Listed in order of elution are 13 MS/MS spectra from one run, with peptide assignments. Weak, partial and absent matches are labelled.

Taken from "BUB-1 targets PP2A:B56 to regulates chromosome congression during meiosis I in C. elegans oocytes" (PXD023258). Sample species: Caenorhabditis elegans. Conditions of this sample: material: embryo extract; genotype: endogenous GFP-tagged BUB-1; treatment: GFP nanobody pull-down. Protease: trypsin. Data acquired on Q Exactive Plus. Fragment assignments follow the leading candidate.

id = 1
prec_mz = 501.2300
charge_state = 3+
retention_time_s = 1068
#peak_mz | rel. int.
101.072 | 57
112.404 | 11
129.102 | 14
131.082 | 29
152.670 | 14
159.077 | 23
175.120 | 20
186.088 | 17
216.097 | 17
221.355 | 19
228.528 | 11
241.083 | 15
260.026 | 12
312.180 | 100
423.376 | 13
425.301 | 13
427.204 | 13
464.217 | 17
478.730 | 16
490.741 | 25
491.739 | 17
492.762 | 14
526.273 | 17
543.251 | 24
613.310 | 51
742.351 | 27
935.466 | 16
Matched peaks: 175.120 y1 | 312.180 y2 | 427.204 y3 | 526.273 y4 | 613.310 y5 | 742.351 y6 | 464.217 y8++ | 543.251 y10++ | 159.077 b2 | 131.082 a2 | 186.088 int. GQ | 216.097 int. SQ | 101.072 immonium Q
Potential peptides:
1) ASQESAGQESVDHR selected as M+1 (prob. 99%)
Modified residues: none | Formula: C58H93N21O26

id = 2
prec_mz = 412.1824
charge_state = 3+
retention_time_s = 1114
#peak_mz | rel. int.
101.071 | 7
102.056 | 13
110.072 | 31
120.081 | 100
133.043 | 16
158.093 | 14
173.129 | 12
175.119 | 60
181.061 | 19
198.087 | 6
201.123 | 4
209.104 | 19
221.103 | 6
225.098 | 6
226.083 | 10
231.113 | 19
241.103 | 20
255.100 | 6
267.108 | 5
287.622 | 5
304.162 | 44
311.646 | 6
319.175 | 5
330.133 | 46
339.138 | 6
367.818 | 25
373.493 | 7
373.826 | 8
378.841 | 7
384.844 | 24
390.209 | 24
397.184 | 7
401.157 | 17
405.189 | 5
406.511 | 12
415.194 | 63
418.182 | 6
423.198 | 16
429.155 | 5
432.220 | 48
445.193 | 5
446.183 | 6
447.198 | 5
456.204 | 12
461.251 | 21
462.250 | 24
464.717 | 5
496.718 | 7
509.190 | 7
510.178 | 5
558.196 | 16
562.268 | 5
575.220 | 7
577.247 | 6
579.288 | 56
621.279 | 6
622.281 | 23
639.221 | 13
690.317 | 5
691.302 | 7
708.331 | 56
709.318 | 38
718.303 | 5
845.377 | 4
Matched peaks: 175.119 y1 | 304.162 y2 | 432.220 y3 | 579.288 y4 | 708.331 y5 | 423.198 y6++ | 496.718 y7++ | 158.093 y1-NH3 | 415.194 y3-NH3 | 690.317 y5-H2O | 691.302 y5-NH3 | 464.717 y7-CH4SO++ | 225.098 b2-H2O | 226.083 b2-NH3 | 509.190 b4-H2O | 510.178 b4-NH3 | 255.100 b4-H2O++ | 639.221 b5-NH3 | 101.071 a1 | 267.108 int. HE | 102.056 immonium E | 110.072 immonium H | 120.081 immonium F
Potential peptides:
1) QNM[Oxidation]HEFQER (prob. 99%)
Modified residues: oxidation on M3 | Formula: C50H75N17O18S

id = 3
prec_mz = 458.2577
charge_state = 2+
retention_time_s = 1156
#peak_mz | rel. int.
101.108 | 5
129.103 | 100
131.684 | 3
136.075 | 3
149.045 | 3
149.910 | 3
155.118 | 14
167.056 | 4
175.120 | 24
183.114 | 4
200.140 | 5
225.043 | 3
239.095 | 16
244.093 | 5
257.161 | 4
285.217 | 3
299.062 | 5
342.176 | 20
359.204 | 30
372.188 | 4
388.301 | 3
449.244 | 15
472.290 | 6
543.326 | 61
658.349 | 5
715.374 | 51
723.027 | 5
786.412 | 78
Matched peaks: 175.120 y1 | 359.204 y3 | 472.290 y4 | 543.326 y5 | 658.349 y6 | 715.374 y7 | 786.412 y8 | 200.140 b2 | 257.161 b3 | 372.188 b4 | 342.176 y3-NH3 | 183.114 b2-NH3 | 101.108 a1 | 449.244 prec-NH3++ | 244.093 int. AGD
Potential peptides:
1) KAGDAIPSR selected as M+1 (prob. 99%)
Modified residues: none | Formula: C38H67N13O13

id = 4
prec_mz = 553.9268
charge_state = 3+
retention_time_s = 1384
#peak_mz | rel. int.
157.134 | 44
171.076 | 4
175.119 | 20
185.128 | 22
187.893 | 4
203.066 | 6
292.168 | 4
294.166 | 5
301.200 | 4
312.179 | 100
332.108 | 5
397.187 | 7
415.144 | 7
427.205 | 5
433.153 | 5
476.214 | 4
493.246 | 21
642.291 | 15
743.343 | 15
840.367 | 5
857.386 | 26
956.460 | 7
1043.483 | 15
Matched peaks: 175.119 y1 | 312.179 y2 | 427.205 y3 | 642.291 y5 | 743.343 y6 | 857.386 y7 | 956.460 y8 | 1043.483 y9 | 185.128 b2 | 294.166 y2-H2O | 840.367 y7-NH3 | 157.134 a2 | 203.066 int. SD | 332.108 int. SDE
Potential peptides:
1) IASDETSVNTSQN[Deamidated]HR (prob. 99%)
Modified residues: deamidation on N13 | Formula: C65H106N22O29

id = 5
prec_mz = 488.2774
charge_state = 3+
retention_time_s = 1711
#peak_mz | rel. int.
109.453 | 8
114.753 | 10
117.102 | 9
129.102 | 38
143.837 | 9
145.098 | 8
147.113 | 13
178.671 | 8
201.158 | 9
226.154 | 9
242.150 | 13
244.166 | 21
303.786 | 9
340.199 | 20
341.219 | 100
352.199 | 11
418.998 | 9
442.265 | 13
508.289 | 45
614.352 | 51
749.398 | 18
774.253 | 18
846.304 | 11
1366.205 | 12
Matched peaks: 147.113 y1 | 244.166 y2 | 341.219 y3 | 442.265 y4 | 614.352 y6 | 226.154 b2 | 340.199 b3 | 508.289 b5 | 749.398 b8 | 129.102 y1-H2O
Potential peptides:
1) KPNPAPSGVTATPPK selected as M+1 (prob. 99%)
Modified residues: none | Formula: C65H108N18O20

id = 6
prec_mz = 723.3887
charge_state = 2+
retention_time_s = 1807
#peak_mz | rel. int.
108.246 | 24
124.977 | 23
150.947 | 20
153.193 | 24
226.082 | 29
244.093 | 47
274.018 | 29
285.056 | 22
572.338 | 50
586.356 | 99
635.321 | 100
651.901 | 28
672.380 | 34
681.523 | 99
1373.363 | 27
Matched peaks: 586.356 y5 | 244.093 b2 | 226.082 b2-H2O
Potential peptides:
1) ENVASTTGVPVDKK selected as M+1 (prob. 60%)

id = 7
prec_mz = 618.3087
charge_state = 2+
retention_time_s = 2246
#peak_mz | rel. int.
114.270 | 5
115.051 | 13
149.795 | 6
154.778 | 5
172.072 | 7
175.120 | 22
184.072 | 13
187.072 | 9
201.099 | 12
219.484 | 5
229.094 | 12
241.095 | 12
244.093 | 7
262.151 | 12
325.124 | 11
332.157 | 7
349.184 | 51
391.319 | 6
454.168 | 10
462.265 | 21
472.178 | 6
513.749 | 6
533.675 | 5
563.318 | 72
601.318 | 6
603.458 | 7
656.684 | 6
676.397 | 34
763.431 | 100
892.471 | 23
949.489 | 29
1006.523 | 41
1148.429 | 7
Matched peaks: 175.120 y1 | 262.151 y2 | 349.184 y3 | 462.265 y4 | 563.318 y5 | 676.397 y6 | 763.431 y7 | 892.471 y8 | 949.489 y9 | 1006.523 y10 | 115.051 b2 | 172.072 b3 | 229.094 b4 | 472.178 b7 | 332.157 y3-NH3 | 325.124 b6-H2O | 454.168 b7-H2O | 201.099 a4 | 187.072 int. GE | 244.093 int. GGE
Potential peptides:
1) GGGGGGESLTISSR selected as M+1 (prob. 99%)
Modified residues: none | Formula: C48H83N17O21

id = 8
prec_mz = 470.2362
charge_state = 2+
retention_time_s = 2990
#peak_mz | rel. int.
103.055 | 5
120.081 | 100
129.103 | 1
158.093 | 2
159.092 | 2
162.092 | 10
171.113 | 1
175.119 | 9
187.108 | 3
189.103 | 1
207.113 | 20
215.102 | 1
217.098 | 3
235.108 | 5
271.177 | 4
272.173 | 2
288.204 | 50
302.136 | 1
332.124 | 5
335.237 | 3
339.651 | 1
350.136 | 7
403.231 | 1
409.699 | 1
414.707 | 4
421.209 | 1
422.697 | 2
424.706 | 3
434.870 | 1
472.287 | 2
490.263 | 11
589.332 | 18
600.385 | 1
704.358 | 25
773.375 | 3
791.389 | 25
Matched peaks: 175.119 y1 | 288.204 y2 | 403.231 y3 | 490.263 y4 | 589.332 y5 | 704.358 y6 | 791.389 y7 | 235.108 b2 | 350.136 b3 | 158.093 y1-NH3 | 271.177 y2-NH3 | 773.375 y7-H2O | 217.098 b2-H2O | 332.124 b3-H2O | 207.113 a2 | 187.108 int. VS | 215.102 int. DV | 302.136 int. SDV | 120.081 immonium F
Potential peptides:
1) FSDVSDLR selected as M+1 (prob. 99%)
Modified residues: none | Formula: C40H63N11O15

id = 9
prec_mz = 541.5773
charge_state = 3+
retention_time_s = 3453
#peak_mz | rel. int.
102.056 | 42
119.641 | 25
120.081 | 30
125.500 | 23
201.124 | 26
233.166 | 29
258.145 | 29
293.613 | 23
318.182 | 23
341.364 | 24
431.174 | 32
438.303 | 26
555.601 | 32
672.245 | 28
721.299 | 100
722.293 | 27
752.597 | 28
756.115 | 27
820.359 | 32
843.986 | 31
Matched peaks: 721.299 y6 | 820.359 y7 | 201.124 b2 | 431.174 b4 | 258.145 y2-NH3 | 102.056 immonium E
Potential peptides:
1) LSDDIEEVDEDSQK selected as M+1 (prob. 90%)
Modified residues: none | Formula: C65H104N16O32

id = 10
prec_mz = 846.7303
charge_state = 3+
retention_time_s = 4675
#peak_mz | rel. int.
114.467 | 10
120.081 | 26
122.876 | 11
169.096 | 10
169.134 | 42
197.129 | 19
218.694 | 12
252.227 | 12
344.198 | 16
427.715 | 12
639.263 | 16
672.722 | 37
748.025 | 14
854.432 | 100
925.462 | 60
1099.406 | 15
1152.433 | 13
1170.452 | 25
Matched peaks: 854.432 y8 | 427.715 y8++ | 925.462 y9 | 1099.406 b9 | 1170.452 b10 | 1152.433 b10-H2O | 169.096 int. AP | 169.134 int. PV-CO | 197.129 int. PV | 344.198 int. PVF | 120.081 immonium F
Potential peptides:
1) EEESTHEQEAPVFVAPTSSTFSK selected as M+1 (prob. 60%)

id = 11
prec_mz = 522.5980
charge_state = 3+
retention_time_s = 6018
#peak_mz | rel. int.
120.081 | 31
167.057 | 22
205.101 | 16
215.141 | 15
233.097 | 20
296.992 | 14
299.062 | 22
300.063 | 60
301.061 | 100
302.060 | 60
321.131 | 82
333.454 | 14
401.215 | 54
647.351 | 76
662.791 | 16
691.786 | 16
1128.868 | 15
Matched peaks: 401.215 y3 | 647.351 y5 | 233.097 b2 | 205.101 a2 | 120.081 immonium F
Potential peptides:
1) TMVLGDDSVFVPER selected as M+1 (prob. 60%)

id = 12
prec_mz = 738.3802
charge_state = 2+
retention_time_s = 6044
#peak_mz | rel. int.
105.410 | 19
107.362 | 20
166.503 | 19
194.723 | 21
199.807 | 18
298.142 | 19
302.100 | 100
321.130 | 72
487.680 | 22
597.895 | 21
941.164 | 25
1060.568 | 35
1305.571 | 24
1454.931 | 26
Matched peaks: 1060.568 y9 | 302.100 b3
Potential peptides:
1) ADDIPEISLNLM[Oxidation]K selected as M+1 (prob. 60%)

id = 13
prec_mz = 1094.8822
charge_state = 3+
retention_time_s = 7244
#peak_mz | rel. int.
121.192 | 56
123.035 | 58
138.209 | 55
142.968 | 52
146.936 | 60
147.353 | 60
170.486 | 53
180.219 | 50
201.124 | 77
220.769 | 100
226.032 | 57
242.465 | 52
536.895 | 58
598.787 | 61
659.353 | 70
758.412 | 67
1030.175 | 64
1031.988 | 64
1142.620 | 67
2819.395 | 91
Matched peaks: 758.412 y6 | 659.353 y11++ | 201.124 b2
Potential peptides:
1) SLATTQIVTDFSVLC[Carbamidomethyl]DPDPTM[Oxidation]TITQERPK selected as M+2 (prob. 60%)